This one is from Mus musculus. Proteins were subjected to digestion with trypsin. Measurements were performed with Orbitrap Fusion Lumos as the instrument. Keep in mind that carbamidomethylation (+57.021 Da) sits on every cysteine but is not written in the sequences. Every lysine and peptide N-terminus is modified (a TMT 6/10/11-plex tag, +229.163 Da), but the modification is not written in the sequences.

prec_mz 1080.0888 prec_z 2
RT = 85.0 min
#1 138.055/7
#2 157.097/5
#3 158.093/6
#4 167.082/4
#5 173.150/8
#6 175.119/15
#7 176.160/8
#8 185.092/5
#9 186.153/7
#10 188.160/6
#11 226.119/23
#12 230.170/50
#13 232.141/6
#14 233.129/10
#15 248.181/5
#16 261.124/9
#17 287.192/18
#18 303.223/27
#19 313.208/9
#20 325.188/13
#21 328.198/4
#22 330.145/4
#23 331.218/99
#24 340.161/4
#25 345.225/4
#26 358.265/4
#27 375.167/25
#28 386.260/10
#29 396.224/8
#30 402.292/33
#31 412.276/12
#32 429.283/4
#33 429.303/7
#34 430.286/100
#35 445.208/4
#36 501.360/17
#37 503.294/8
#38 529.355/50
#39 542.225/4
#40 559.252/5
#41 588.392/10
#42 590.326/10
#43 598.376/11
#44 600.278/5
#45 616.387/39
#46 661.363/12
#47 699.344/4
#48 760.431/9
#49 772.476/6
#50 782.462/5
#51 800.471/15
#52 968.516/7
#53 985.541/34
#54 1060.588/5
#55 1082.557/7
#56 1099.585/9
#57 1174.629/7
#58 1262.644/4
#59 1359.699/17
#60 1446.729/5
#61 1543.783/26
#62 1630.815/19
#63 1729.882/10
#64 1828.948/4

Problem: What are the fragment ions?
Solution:
175.12  y1 +R
232.14  y2 +G
345.23  y3 +L
503.29  y5 +GT
590.33  y6 +S
661.36  y7 +A
760.43  y8 +V
985.54  y10 +PQ
1099.59  y11 +N
1262.64  y12 +Y
1359.70  y13 +P
1446.73  y14 +S
1543.78  y15 +P
1630.82  y16 +S
1729.88  y17 +V
1828.95  y18 +V
331.22  b1 +T
430.29  b2 +V
529.36  b3 +V
616.39  b4 +S
800.47  b6 +PS
1060.59  b8 +PY
1174.63  b9 +N
158.09  y1-NH3
328.20  y3-NH3
968.52  y10-NH3
1082.56  y11-NH3
412.28  b2-H2O
598.38  b4-H2O
782.46  b6-H2O
303.22  a1
402.29  a2
501.36  a3
588.39  a4
772.48  a6
157.10  int. SP-CO
167.08  int. SP-H2O
185.09  int. SP
226.12  int. PQ
233.13  int. PY-CO
261.12  int. PY
325.19  int. PQV
340.16  int. NPQ
375.17  int. PYN
396.22  int. PQVA
445.21  int. PSPY
559.25  int. PSPYN
600.28  int. PYNPQ
699.34  int. PYNPQV
230.17  intact tag

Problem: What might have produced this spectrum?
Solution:
1. TVVSPSPYNPQVASGTLGR (very high)

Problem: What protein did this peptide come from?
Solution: 480-kDa ankyrinG (Ank3, W6PPR4), residues 1582 to 1600.

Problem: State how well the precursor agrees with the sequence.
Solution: Expected m/z 1080.0865; deviation +2.1 ppm.

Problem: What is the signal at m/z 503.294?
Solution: At m/z 503.294 the ion is y5, which denotes the last 5 residues (GTLGR), charge 1+.